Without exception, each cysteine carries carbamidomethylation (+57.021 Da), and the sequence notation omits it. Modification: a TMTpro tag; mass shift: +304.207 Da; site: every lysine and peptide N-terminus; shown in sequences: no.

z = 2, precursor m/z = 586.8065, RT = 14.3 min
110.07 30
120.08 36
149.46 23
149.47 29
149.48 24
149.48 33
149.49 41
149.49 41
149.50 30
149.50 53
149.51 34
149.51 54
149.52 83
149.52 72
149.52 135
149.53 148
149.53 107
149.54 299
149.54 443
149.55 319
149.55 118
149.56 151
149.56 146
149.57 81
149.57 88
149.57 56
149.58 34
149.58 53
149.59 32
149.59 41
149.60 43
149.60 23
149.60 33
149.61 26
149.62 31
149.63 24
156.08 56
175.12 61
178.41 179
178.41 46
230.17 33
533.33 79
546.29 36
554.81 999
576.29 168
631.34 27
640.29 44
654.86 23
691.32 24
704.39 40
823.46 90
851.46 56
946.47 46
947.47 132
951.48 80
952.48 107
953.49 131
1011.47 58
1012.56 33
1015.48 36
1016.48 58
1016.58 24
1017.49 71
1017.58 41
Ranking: {"IDNGFM(+15.99)R": "55%"}
Peaks accounted for: 120.08 -> immonium F, 175.12 -> y1, 533.33 -> b2, 554.81 -> p-CH4SO^2+, 576.29 -> y5-CH4SO, 640.29 -> y5, 691.32 -> y6-CH4SO, 704.39 -> b4, 823.46 -> a5, 851.46 -> b5

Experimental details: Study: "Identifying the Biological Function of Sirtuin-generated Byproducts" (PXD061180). The biological material was derived from Homo sapiens. Proteolytic enzyme: trypsin. The measurements used Orbitrap Fusion Lumos as the mass spectrometer and HCD for fragmentation.